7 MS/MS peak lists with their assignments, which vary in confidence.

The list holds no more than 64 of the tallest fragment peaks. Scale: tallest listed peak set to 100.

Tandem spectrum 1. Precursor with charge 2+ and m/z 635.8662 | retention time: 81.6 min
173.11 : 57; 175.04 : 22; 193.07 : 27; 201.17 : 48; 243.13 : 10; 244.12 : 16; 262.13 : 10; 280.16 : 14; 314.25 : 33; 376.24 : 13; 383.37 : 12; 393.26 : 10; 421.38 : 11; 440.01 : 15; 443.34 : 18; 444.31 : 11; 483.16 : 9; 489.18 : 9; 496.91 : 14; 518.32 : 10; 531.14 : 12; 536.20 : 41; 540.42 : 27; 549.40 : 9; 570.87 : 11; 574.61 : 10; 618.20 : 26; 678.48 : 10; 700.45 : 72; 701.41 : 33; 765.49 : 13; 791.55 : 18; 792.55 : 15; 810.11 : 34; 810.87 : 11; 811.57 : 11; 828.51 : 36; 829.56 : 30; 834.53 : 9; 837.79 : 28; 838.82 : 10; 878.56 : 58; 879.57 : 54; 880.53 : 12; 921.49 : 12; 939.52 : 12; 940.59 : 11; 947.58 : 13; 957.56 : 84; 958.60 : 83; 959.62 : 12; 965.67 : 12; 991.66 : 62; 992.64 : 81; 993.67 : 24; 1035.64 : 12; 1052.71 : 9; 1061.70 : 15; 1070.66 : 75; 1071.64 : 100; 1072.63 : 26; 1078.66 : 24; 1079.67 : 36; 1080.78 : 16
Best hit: SLIEKPPILSSS
Conf.: near certain, 99%
Explained intensity: 44% | Bond coverage: 8 of 11 | Neutral mass: 1269.718 Da | Stretches of unproven order: S1-L2
Marked peaks:
- 173.11: a2
- 193.07: y2
- 201.17: b2
- 262.13: y3-H2O
- 280.16: y3
- 314.25: b3
- 393.26: y4
- 443.34: b4
- 536.20: y10^2
- 700.45: y7
- 701.41: y7 13C
- 765.49: b7
- 828.51: y8
- 878.56: b8
- 939.52: y9-H2O
- 957.56: y9
- 991.66: b9
- 1061.70: b10-NH3
- 1070.66: y10
- 1078.66: b10

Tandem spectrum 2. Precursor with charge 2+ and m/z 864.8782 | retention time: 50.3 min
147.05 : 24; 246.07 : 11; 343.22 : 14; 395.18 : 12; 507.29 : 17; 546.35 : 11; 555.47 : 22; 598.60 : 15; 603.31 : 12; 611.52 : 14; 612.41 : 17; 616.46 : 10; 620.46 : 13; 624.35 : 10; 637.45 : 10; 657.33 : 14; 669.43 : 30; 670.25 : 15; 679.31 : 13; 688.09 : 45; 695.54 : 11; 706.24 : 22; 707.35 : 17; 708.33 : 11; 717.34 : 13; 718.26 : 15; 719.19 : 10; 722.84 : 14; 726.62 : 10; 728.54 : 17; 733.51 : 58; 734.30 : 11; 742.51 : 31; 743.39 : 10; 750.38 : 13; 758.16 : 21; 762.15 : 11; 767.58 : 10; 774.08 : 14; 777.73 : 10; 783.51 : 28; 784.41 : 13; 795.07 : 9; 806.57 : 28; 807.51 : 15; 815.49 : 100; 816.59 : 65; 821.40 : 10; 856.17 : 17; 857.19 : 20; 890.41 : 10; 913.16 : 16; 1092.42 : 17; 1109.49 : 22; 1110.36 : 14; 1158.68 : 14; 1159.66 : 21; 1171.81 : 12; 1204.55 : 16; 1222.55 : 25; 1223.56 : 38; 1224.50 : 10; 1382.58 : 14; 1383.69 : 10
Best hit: EHQPDVDSSNIC(cam)TVQ
Conf.: near certain, 99%
Explained intensity: 31% | Bond coverage: 8 of 14 | Neutral mass: 1727.742 Da | Stretches of unproven order: E1-Q3, P4-V6, D7-S8, S9-N10
Marked peaks:
- 147.05: y1
- 246.07: y2
- 395.18: b3
- 507.29: y4
- 603.31: y5-NH3
- 620.46: y5
- 706.24: b6
- 717.34: y6-NH3
- 733.51: b13-H2O^2
- 742.51: b13^2
- 821.40: y7
- 856.17: precursor-H2O^2
- 890.41: b8-H2O or y8-H2O
- 1092.42: b10-NH3
- 1109.49: b10
- 1110.36: b10 13C
- 1204.55: b11-H2O
- 1222.55: b11
- 1382.58: b12
- 1383.69: b12 13C

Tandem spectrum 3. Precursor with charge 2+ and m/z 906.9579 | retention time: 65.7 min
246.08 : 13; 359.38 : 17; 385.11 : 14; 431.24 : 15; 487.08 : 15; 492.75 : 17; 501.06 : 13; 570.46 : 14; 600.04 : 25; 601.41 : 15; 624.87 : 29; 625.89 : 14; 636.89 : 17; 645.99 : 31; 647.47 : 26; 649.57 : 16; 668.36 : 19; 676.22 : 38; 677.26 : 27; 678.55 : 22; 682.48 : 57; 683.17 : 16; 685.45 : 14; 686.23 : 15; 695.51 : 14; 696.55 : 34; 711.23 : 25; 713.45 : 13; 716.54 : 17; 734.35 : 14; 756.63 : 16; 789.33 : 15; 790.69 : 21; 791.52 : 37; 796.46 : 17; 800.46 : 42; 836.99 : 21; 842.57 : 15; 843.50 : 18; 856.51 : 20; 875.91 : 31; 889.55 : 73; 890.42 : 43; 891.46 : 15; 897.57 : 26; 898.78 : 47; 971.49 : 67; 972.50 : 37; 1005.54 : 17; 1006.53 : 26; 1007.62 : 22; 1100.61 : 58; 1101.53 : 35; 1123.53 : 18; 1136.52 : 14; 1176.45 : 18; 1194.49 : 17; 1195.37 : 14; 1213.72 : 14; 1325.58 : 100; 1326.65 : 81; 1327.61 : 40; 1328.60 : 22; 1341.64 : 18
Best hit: TLQEQLEN(deam)GPNTQLAR
Conf.: toss-up, 60%
Close rivals: TLQEQLENGPN(deam)TQLAR - long shot, 30%; TLQEQLENGPNTQ(deam)LAR - long shot, 5%
These differ only in where the modification sits.
Neutral mass: 1811.901 Da
Marked peaks, taking the likeliest candidate:
- 246.08: y2
- 359.38: y3
- 487.08: y4
- 685.45: a6 or y6-NH3
- 695.51: b6-H2O
- 713.45: b6
- 842.57: b7
- 856.51: y8
- 898.78: precursor-NH3^2
- 971.49: y9
- 972.50: y9 13C
- 1100.61: y10
- 1101.53: y10 13C
- 1213.72: y11
- 1341.64: y12

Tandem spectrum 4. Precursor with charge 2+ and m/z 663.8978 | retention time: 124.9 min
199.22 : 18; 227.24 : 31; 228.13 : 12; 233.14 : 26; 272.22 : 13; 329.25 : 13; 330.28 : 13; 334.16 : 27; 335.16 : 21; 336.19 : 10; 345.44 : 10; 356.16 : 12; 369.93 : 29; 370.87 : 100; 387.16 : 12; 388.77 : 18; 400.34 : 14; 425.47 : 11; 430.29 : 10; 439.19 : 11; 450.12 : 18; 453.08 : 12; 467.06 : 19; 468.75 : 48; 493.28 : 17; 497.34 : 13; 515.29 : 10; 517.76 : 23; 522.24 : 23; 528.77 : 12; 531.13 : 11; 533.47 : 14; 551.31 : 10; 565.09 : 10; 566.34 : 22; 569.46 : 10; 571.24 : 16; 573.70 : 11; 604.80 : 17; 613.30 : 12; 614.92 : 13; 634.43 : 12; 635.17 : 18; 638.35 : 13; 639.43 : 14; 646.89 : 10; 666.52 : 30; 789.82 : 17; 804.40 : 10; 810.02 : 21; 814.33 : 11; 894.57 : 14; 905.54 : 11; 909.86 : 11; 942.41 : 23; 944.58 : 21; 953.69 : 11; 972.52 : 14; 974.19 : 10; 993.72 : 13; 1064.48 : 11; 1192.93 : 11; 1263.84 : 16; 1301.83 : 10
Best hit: LLEPLVTQVTTL
Conf.: likely, 80%
Neutral mass: 1325.781 Da
Marked peaks:
- 199.22: a2
- 227.24: b2
- 233.14: y2
- 334.16: y3
- 356.16: b3
- 453.08: b4
- 566.34: b5
- 894.57: b8
- 993.72: b9

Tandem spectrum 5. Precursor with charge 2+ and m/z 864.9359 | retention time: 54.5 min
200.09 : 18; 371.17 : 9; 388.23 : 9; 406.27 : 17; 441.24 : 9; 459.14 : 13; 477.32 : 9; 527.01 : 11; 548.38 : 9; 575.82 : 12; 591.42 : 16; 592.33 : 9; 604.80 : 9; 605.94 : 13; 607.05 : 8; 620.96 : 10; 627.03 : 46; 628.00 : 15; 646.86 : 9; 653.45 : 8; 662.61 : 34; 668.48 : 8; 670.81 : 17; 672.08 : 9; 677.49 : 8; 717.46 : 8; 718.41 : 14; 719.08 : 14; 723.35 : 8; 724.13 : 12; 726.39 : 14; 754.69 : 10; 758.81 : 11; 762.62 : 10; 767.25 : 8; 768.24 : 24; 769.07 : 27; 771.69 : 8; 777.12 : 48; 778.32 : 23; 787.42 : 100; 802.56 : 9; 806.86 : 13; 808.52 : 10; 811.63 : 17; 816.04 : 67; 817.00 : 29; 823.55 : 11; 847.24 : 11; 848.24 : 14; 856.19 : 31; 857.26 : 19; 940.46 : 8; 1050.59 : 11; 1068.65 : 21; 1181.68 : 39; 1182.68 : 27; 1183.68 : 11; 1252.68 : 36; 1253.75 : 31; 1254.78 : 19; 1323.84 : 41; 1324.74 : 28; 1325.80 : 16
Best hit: AQIQQFHSQIAAQTSA
Conf.: near certain, 99%
Explained intensity: 41% | Bond coverage: 8 of 15 | Neutral mass: 1727.857 Da | Stretches of unproven order: A1-Q2, I3-Q4, Q5-S8, Q13-T14, S15-A16
Marked peaks:
- 200.09: b2
- 388.23: y4-H2O
- 406.27: y4
- 441.24: b4
- 477.32: y5
- 548.38: y6
- 627.03: b11^2
- 653.45: b12-H2O^2
- 662.61: b12^2
- 717.46: b13-H2O^2
- 777.12: b14^2
- 856.19: precursor-H2O^2
- 940.46: b8
- 1050.59: b9-H2O
- 1068.65: b9
- 1181.68: b10
- 1182.68: b10 13C
- 1252.68: b11
- 1253.75: b11 13C
- 1323.84: b12
- 1324.74: b12 13C

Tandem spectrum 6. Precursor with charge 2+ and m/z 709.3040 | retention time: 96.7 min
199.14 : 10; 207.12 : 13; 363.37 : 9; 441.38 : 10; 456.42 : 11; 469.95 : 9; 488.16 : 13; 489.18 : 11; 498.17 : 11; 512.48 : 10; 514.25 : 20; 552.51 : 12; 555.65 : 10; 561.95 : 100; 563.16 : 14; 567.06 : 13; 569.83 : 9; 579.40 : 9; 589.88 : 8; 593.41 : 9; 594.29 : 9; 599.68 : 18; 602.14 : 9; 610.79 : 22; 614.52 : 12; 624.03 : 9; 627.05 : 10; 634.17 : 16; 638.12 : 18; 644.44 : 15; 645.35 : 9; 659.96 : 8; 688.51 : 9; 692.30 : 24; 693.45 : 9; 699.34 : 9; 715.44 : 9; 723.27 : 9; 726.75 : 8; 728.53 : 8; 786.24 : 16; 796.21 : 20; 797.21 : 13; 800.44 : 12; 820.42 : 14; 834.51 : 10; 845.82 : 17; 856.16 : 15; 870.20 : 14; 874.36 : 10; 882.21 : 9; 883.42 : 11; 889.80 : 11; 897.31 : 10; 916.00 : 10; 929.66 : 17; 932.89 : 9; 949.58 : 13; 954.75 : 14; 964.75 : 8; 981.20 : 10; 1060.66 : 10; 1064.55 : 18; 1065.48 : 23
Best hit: IIEEDDAYDFST
Conf.: likely, 80%
Neutral mass: 1416.593 Da
Marked peaks:
- 199.14: a2
- 207.12: y2
- 715.44: b6
- 786.24: b7
- 949.58: b8
- 1064.55: b9

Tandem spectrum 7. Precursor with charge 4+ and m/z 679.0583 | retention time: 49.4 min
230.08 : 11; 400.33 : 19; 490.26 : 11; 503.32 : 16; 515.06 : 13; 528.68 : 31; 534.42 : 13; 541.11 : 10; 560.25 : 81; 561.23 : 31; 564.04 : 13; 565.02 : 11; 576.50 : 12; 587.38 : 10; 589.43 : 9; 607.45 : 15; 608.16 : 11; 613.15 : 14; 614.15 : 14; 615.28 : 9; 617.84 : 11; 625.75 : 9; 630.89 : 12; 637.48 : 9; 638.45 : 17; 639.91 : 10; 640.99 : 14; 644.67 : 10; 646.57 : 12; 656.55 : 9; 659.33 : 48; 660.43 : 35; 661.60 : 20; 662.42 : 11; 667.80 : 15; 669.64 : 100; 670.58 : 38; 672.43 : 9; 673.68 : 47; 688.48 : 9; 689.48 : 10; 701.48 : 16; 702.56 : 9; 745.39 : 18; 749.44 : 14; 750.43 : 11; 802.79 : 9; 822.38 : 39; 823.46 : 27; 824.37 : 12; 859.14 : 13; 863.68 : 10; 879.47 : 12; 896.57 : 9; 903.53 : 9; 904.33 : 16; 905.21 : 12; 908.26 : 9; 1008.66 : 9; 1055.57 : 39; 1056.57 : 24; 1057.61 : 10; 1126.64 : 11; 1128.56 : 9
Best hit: SLDNDNYVFTAPYFNKSGPGAYESG
Conf.: likely, 75%
Neutral mass: 2712.204 Da
Marked peaks:
- 607.45: y12^2
- 659.33: b6
- 669.64: b12^2
- 822.38: b7
- 904.33: b8-NH3
- 1008.66: b18-H2O^2

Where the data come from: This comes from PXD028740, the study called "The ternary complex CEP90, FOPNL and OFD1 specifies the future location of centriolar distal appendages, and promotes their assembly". This one is from Homo sapiens. Sample conditions: strain: HEK293 Flp-In T-REx; material: centrosome-nucleus complexes; extract: streptavidin pull-down (BioID). Peptides were generated by digestion with trypsin. How were the spectra acquired? On Orbitrap Fusion, using CID. Fragment masses are of low resolution, good to about 0.5 m/z.